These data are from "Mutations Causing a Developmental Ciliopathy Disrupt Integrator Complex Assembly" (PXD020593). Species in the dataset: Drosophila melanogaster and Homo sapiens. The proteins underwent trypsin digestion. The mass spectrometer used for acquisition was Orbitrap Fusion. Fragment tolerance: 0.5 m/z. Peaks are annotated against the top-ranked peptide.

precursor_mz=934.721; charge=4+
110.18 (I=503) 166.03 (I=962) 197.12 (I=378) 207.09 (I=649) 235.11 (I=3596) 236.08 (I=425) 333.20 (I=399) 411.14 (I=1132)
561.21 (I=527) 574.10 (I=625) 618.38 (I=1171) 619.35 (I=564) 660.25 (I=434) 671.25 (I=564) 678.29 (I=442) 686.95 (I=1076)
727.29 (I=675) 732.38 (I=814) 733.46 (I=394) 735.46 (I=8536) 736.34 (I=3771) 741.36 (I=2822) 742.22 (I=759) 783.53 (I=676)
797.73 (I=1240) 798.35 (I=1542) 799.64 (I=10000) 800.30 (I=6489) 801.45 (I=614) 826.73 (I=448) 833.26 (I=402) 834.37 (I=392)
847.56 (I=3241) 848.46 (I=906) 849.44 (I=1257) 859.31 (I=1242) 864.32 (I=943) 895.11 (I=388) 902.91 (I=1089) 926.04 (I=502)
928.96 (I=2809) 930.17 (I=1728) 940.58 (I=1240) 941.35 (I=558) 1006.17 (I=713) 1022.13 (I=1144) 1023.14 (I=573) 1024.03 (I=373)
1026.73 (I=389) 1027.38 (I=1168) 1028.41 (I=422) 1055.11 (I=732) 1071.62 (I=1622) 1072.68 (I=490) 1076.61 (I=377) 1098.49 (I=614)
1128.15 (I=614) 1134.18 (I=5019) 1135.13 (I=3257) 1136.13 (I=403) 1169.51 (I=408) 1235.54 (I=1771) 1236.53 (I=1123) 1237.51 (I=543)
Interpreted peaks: 110.18 -> imm(H) | 618.38 -> y10^2+ | 686.95 -> y11^2+ | 735.46 -> y12^2+ | 741.36 -> b13^2+ | 798.35 -> b14^2+ or y20^3+ | 799.64 -> b7 | 847.56 -> b15^2+ | 940.58 -> y16^2+ | 1022.13 -> y17^2+ | 1027.38 -> b18^2+ | 1071.62 -> y18^2+ | 1076.61 -> b19^2+ | 1128.15 -> y19^2+ | 1134.18 -> b20^2+ | 1235.54 -> y10 | 1236.53 -> y10 M+1
Peptide matches:
- RVEIVSDEEDATHIVYPVVDPHPDEYARPIFK: probable
Formula: C169H255N43O53
Matched intensity: 47%
Bond coverage: 10 of 31
Species: Drosophila melanogaster